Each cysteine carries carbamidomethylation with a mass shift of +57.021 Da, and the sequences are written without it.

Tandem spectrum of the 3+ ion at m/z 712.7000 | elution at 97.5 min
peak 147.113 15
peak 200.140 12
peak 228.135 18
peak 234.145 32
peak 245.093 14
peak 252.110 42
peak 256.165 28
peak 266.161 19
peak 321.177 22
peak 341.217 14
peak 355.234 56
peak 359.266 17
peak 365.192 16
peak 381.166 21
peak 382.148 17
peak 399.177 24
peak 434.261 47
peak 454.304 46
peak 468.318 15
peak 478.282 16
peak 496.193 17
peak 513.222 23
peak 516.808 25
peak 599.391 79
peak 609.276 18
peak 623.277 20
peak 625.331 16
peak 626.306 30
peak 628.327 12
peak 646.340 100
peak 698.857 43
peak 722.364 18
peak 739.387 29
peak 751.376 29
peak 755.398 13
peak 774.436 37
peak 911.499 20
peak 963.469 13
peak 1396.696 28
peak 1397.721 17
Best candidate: FNHNLLPSETAHKPDLSSK isolated at M+1 (confidence 0.90)
Bonds covered: 12 of 18
Source protein: Tight junction protein 1 (TJP1, Q07157)
Location: 1548-1566
Taxon: Homo sapiens
Stretches of unproven order: F1-N2, P7-A11, P14-D15
Peak labels:
  147.113 y1
  200.140 int(NL-CO)
  228.135 int(NL)
  234.145 y2
  245.093 b2-NH3
  252.110 int(NH)
  266.161 int(HK)
  321.177 y3
  341.217 int(NLL)
  365.192 int(HNL)
  381.166 b3-H2O
  382.148 b3-NH3
  399.177 b3
  434.261 y4
  496.193 b4-NH3
  513.222 b4
  609.276 b5-NH3
  623.277 int(PSETAH)
  625.331 y17 3+
  626.306 b5
  628.327 y6-H2O
  646.340 y6
  698.857 y13 2+
  722.364 b6-NH3
  739.387 b6
  755.398 y14 2+
  774.436 y7
  911.499 y8
  1396.696 y13

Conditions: The sample analysed here came from Homo sapiens. Sample details: material: eutopic endometrial stromal cells; method: SILAC spike-in standard, Q Exactive LC-MS/MS. Digestion enzyme: trypsin. The method of fragmentation was HCD.